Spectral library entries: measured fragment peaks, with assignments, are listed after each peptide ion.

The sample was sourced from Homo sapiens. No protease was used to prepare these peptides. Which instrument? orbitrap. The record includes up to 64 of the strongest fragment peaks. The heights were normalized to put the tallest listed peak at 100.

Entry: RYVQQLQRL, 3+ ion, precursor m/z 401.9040
84.045;86 (imm. Q-NH3)
84.082;17
86.097;100 (imm. L/I)
101.072;50 (imm. Q)
104.054;14
112.088;7 (imm. R-NH3)
120.081;32
129.066;14
129.103;23
132.102;17 (y1)
136.076;26 (imm. Y)
146.592;7
150.058;7
157.109;7
166.087;12
207.113;7
233.129;7
240.098;8
247.108;9
261.124;6
265.159;7
268.177;8
288.204;14 (y2)
292.178;18 (a2)
303.179;22
320.172;62 (b2)
361.465;34
381.224;7
391.246;60 (a3)
399.236;12 (y3-NH3)
416.262;94 (y3)
419.241;82 (b3)
436.268;39
463.734;9
484.760;7
516.284;8
529.347;62 (y4)
536.320;9
541.320;30
547.300;70 (b4)
550.315;15
564.326;13
609.336;14
640.378;22 (y5-NH3)
647.363;15 (a5)
657.405;42 (y5)
675.360;30 (b5)
721.421;73
731.451;30
751.413;52
759.447;28
768.436;8 (y6-NH3)
802.953;66
915.485;15
943.478;12
951.501;12
1027.550;45
1037.526;12
1044.572;7
1055.544;30
1059.542;17
1064.587;7
1075.575;16
1206.606;16
Assignment confidence: 99%

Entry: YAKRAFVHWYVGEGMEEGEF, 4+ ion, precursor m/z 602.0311
166.086;30 (y1)
169.061;2 (int(GE-H2O))
170.045;3
187.071;16 (int(GE))
209.389;5
231.114;1
241.082;7 (int(EE-H2O))
244.093;1 (int(GEG))
259.092;4 (int(EE))
277.119;6 (y2-H2O)
298.103;4
303.145;15
320.161;2 (int(YVG))
334.140;1 (y3-H2O)
345.885;1
417.215;1
428.223;1
437.229;6
476.100;1
487.272;4 (b8++)
514.264;2
566.311;1
647.843;2
664.347;1
692.339;5
740.387;1
741.401;1
778.736;1
804.898;1
807.391;1
836.473;2 (b7)
866.671;1
884.442;2
899.441;3
962.964;2 (b16++)
973.536;5 (b8)
1159.616;15 (b9)
1203.688;14
1224.009;1
1322.680;28 (b10)
1393.749;4 (a11)
1404.298;1
1415.651;2
1421.744;36 (b11)
1462.367;1
1478.764;12 (b12)
1607.813;9 (b13)
1664.834;100 (b14)
1719.876;6
1795.869;36 (b15)
1803.379;2
1924.920;29 (b16)
1938.667;2
2110.982;5 (b18)
Assignment confidence: 99%

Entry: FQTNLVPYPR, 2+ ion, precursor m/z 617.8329
86.097;16 (imm. L/I)
99.722;2
101.072;2 (imm. Q)
110.072;6
120.081;51 (imm. F)
129.103;6
132.102;3
133.061;2
136.076;13 (imm. Y)
165.103;16
175.120;1 (y1)
182.081;2
199.180;2
204.202;2
212.104;2
216.098;2 (int(TN))
227.176;3
233.166;6
237.134;3
242.082;3
243.033;1
243.135;3
255.146;2 (y2-NH3)
259.108;9 (b2-NH3)
265.120;2
272.173;3 (y2)
276.135;21 (b2)
293.114;7
311.171;2 (int(TNL-H2O))
319.141;3
319.937;2
329.184;6 (int(TNL))
377.183;2 (b3)
431.725;2
451.737;2
456.189;3
532.289;67 (y4)
536.260;2
631.356;31 (y5)
690.688;2
744.440;13 (y6)
765.405;3
858.488;25 (y7)
862.441;17
959.534;100 (y8)
977.463;4
1075.551;3
1137.693;39
Assignment confidence: 99%

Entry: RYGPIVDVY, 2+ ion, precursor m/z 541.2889
84.045;1
86.097;15 (imm. L/I)
101.072;1
120.081;8
129.103;3
136.076;12 (imm. Y)
165.055;10
182.082;25 (y1)
183.113;1
187.108;6 (int(VD-CO))
208.736;1
208.747;2
215.103;9 (int(VD))
223.108;2
227.114;2
228.135;9
229.119;7
233.165;3
237.627;1 (b4++)
242.151;2
246.146;4
263.139;2 (y2-H2O)
281.150;3 (y2)
377.194;2 (b3)
401.217;2 (b7++)
465.258;1
473.767;1
510.293;1
559.337;2 (a5)
576.326;5
587.331;24 (b5)
658.406;6 (a6)
686.400;6 (b6)
687.351;10
695.401;3
705.385;8 (y6)
723.396;12
729.441;1
784.398;1 (b7-NH3)
801.427;100 (b7)
806.434;5
808.484;23
834.428;15
836.482;17
853.507;3
900.495;15 (b8)
918.532;4
936.529;1
947.507;1
964.537;5
982.549;12
1035.611;1
1064.594;4
1081.617;32
Assignment confidence: 99%

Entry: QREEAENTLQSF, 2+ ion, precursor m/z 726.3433
101.072;12 (a1)
101.531;2
102.056;2 (imm. E)
110.072;2
120.081;12 (imm. F)
129.103;7
136.076;17
149.762;2
166.087;27 (y1)
171.076;2
186.125;2
187.145;2
198.088;3 (int(NT-H2O))
209.551;4
209.564;3
216.099;8 (int(NT))
235.107;5 (y2-H2O)
242.150;7 (int(LQ))
253.119;25 (y2)
293.880;2
308.991;2
346.139;3
363.166;21 (y3-H2O)
364.150;3 (y3-NH3)
374.625;2
381.178;9 (y3)
429.193;2 (b7++)
438.096;2
457.204;2
461.702;2
484.311;2
518.745;3
525.270;4
543.259;2 (b4)
568.576;2
614.288;3 (b5)
616.491;2
623.753;2
658.360;3
659.433;4
715.641;2
721.334;3
743.332;15 (b6)
760.020;2
777.382;3
789.370;2
806.331;2
825.944;3
857.378;11 (b7)
891.960;3
923.379;12
940.411;72 (b8-H2O)
958.424;100 (b8)
960.420;3
1007.179;3
1025.503;10
1027.476;4
1043.512;24 (a9)
1053.492;8 (b9-H2O)
1071.507;72 (b9)
1181.536;5
1199.566;45 (b10)
1451.655;28
1481.431;3
Assignment confidence: 99%